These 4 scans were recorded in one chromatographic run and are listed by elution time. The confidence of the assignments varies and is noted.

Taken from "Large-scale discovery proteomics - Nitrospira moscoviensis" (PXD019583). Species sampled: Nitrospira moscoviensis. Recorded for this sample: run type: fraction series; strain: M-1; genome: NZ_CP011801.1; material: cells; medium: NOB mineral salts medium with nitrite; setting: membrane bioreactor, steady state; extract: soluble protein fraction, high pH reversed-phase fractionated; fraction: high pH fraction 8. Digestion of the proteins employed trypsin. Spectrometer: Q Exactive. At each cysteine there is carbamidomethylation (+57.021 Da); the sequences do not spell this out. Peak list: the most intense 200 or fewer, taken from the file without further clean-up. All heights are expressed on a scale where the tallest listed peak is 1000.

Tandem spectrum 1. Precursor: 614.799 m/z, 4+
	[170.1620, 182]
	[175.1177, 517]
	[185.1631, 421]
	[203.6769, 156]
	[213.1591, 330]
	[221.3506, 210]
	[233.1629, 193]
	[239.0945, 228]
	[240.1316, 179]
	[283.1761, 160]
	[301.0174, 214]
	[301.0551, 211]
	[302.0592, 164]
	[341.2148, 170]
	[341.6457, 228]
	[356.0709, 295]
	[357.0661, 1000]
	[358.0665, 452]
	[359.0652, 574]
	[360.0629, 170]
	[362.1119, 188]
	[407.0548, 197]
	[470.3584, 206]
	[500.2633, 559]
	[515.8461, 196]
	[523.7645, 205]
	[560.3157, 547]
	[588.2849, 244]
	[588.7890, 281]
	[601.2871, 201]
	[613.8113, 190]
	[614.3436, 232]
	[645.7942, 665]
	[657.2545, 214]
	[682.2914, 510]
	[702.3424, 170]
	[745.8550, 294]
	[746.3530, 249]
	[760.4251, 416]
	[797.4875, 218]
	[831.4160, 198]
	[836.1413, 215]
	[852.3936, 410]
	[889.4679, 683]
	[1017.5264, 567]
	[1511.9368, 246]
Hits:
  RHEDGSIGLSLDETSSPDEVRR selected as M+1 0.90
Mods: none
Elemental formula: C99H163N33O40
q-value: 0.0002
Source protein: Glycine dehydrogenase (decarboxylating) (gcvP, A0A0K2G6R6)
Observed mass: 2455.167 Da (M+1 peak)
Peaks accounted for: {"645.7942": "y11++", "175.1177": "y1", "682.2914": "b6", "852.3936": "b8", "745.8550": "y13++", "588.7890": "y10++ 13C", "746.3530": "y13++ 13C", "588.2849": "y10++", "341.6457": "b6++", "523.7645": "y9++", "702.3424": "y12++"}

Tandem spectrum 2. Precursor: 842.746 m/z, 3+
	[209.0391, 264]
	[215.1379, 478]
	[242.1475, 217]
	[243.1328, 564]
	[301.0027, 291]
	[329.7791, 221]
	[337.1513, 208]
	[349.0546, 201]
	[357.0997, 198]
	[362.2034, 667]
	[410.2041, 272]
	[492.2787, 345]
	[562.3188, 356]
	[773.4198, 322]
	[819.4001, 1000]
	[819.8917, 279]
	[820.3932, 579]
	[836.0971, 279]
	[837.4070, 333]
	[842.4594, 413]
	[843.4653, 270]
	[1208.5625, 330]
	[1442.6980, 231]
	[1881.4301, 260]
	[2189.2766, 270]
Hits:
  ELLTAM(ox)ANIQSQSTSNPCSISQK selected as M+2 0.55
Observed mass: 2525.216 Da (M+2 peak)
Peaks accounted for: {"819.4001": "y7", "362.2034": "y3", "243.1328": "b2", "215.1379": "a2", "562.3188": "y5", "1208.5625": "y11", "410.2041": "y7++", "242.1475": "internal-IQ"}

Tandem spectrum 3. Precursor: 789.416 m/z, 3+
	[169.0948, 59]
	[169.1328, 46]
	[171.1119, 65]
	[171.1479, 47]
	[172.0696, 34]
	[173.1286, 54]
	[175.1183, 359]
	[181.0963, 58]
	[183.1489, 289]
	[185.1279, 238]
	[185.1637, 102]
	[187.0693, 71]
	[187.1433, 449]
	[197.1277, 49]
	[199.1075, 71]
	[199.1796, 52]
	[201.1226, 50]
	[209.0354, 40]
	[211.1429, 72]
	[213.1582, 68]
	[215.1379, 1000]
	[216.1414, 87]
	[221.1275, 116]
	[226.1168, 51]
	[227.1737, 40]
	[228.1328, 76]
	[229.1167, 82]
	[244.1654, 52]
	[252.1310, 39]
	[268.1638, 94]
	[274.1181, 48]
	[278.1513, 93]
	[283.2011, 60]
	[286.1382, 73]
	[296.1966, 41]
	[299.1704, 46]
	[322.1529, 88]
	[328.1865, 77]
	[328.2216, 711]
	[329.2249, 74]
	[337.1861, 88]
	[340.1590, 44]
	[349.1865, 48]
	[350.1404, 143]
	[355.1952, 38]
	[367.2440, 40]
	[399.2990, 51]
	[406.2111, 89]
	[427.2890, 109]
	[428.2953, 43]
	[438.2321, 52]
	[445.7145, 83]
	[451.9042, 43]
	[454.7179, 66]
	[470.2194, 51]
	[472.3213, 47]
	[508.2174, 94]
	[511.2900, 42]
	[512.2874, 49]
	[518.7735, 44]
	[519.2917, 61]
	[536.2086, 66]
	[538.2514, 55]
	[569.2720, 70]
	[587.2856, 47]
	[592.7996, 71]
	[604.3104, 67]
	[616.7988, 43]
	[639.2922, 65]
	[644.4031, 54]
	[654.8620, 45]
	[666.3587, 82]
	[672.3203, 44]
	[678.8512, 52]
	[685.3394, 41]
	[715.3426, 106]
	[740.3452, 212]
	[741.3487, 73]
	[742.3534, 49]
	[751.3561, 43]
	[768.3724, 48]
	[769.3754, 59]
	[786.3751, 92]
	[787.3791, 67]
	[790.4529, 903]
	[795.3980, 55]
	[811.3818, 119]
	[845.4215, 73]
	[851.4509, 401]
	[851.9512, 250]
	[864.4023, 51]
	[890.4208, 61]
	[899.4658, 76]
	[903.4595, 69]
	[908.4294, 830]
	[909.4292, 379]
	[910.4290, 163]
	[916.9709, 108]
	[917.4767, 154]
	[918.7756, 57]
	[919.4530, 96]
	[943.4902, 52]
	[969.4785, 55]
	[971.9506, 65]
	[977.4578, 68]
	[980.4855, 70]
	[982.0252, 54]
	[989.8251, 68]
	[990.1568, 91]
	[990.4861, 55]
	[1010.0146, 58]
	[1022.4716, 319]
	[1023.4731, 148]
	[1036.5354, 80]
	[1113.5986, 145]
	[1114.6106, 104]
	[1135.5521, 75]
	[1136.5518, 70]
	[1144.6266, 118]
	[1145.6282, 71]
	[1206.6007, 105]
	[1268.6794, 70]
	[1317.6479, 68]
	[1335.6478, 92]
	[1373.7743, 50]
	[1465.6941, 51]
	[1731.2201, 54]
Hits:
  TLLVPLGSTM(ox)QALNPATTMMTR selected as M+3 0.85
Mods: oxidation on M10
Elemental formula: C100H175N27O32S3
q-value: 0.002
Source protein: Uncharacterized protein (NITMOv2_1004, A0A0K2G8Z6)
Observed mass: 2365.226 Da (M+3 peak)
Peaks accounted for: {"215.1379": "b2", "908.4294": "y8", "328.2216": "b3", "187.1433": "a2", "909.4292": "y8 13C", "175.1183": "y1", "1022.4716": "y9", "183.1489": "internal-PL-CO", "185.1279": "internal-AL", "740.3452": "y6", "910.4290": "y8 13C2", "1023.4731": "y9 13C", "811.3818": "y7", "427.2890": "b4", "1206.6007": "y11", "185.1637": "internal-LV-CO", "268.1638": "internal-PLG", "216.1414": "b2 13C", "445.7145": "y8-H2O++", "228.1328": "internal-LN", "1135.5521": "y10", "329.2249": "b3 13C", "741.3487": "y6 13C", "211.1429": "internal-PL", "1136.5518": "y10 13C", "213.1582": "internal-LV", "454.7179": "y8++", "171.1119": "internal-LG", "639.2922": "y5", "890.4208": "y8-H2O", "169.0948": "internal-PA", "199.1796": "internal-LL-CO", "742.3534": "y6 13C2", "197.1277": "b2-H2O", "299.1704": "internal-ALN", "428.2953": "b4 13C", "227.1737": "internal-LL", "355.1952": "internal-PLGS"}

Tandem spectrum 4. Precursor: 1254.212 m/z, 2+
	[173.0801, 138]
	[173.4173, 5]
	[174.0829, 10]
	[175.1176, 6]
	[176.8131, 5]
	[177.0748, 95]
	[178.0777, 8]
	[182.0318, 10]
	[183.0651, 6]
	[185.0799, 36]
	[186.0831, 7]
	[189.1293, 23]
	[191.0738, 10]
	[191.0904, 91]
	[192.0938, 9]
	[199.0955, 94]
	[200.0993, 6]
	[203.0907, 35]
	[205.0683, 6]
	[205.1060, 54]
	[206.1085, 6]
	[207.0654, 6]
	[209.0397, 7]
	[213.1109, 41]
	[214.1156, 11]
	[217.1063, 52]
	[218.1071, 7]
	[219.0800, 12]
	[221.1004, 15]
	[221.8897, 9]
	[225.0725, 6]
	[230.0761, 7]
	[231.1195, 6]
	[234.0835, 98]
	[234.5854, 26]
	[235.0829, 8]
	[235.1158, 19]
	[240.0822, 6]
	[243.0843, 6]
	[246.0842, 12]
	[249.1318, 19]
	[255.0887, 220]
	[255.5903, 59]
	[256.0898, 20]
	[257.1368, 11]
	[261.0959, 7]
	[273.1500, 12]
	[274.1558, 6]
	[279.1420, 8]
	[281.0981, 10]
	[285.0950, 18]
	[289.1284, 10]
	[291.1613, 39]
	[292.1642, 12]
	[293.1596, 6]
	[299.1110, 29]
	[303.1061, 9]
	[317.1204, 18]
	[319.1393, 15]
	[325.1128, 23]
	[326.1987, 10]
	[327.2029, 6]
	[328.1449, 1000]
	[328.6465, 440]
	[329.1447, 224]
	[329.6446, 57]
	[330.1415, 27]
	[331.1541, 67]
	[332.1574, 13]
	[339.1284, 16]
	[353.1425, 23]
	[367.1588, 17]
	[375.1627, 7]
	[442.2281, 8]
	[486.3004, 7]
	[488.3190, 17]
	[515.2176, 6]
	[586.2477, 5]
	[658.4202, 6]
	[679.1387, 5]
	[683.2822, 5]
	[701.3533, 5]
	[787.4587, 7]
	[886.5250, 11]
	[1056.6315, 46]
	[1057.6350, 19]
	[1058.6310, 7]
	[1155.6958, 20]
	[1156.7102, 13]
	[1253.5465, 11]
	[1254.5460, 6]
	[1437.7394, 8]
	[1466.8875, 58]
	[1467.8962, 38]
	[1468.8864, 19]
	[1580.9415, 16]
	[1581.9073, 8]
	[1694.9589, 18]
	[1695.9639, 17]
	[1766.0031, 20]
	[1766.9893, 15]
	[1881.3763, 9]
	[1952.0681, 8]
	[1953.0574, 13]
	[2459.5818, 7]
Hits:
  LIDGGVWANNPTLVGIVEAVSLLR selected as M+1 0.90
Mods: none
Elemental formula: C114H188N30O33
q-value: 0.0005
Source protein: Putative Patatin-like phospholipase (NITMOv2_3043, A0A0K2GER8)
Observed mass: 2506.409 Da (M+1 peak)
Peaks accounted for: {"1466.8875": "y14", "1056.6315": "y10", "1467.8962": "y14 13C", "1766.0031": "y17", "1155.6958": "y11", "1057.6350": "y10 13C", "1694.9589": "y16", "1695.9639": "y16 13C", "488.3190": "y4", "1580.9415": "y15", "1953.0574": "y18 13C", "886.5250": "y8", "1952.0681": "y18", "1058.6310": "y10 13C2", "787.4587": "y7", "175.1176": "y1", "658.4202": "y6"}